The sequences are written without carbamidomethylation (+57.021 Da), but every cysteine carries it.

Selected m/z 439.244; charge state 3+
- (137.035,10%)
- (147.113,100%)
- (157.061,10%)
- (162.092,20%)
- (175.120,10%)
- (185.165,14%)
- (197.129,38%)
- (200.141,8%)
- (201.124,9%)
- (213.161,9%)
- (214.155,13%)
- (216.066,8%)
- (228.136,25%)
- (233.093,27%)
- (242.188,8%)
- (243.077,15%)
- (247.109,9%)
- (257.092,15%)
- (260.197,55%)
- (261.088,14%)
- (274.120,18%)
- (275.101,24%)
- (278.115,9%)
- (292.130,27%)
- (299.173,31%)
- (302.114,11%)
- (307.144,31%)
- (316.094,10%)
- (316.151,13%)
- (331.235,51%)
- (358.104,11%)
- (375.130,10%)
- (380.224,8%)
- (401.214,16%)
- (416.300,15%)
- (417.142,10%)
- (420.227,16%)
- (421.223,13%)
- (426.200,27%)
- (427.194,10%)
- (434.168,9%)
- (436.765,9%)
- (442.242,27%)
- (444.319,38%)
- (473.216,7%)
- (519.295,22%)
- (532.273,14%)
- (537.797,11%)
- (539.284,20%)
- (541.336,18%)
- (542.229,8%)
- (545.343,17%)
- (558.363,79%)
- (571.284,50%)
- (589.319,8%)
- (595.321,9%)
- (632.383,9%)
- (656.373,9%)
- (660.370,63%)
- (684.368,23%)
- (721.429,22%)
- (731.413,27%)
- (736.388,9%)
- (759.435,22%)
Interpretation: QLSDLVDEIRK (high, 99%)
Mods: none | Calculated mass: 1314.7143 Da | Explained intensity: 25% | Backbone bonds with an ion: 7 of 10 | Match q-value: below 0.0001 | Order not shown by the fragments: Q1-L2, S3-D4, I9-R10
Peak annotations: 147.113 -> y1+, 660.370 -> y5+, 426.200 -> b4-H2O+, 759.435 -> y6+, 539.284 -> b5-H2O+, 545.343 -> y4+, 416.300 -> y3+, 214.155 -> a2+, 316.151 -> int LSD, 537.797 -> y9++, 436.765 -> y7++, 380.224 -> y6++, 200.141 -> y3-NH3++

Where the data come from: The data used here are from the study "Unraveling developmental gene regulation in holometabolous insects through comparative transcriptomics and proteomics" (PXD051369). The sample is from Bombyx mori. Conditions of this sample: material: whole animal; time: pupa, day 3 post-pupation; stage: pupa. Digested with trypsin. Spectra from Orbitrap Exploris 480, fragmentation method HCD.